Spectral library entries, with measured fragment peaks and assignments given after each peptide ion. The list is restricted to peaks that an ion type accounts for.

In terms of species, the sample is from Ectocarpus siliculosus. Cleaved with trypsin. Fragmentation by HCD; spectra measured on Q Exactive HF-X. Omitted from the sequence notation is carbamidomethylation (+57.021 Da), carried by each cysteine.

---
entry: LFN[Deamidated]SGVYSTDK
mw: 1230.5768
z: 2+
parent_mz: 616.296
mz: [86.097, 120.081, 129.102, 130.086, 136.076, 147.113, 175.072, 203.066, 233.165, 235.109, 244.131, 251.104, 261.160, 262.138, 263.104, 345.178, 359.156, 363.190, 432.212, 450.220, 467.174, 559.753, 613.283, 712.352, 769.371, 856.403, 953.422, 954.411, 971.432, 1118.500]
rel: [71, 98, 19, 3, 68, 9, 3, 2, 100, 2, 2, 2, 18, 4, 5, 2, 6, 8, 2, 18, 3, 5, 21, 3, 15, 17, 6, 4, 71, 12]
assignment: ["imm. L/I", "imm. F", "y1-H2O", "y1-NH3", "imm. Y", "y1", "N[Deamidated]S-CO internal", "N[Deamidated]S internal", "a2", "FN[Deamidated]-CO internal", "y2-H2O", "YS internal", "b2", "y2", "FN[Deamidated] internal", "y3-H2O", "b3-NH3", "y3", "y4-H2O", "y4", "YSTD internal", "y10 2+", "y5", "y6", "y7", "y8", "b9-NH3", "y9-NH3", "y9", "y10"]
P(correct): 0.99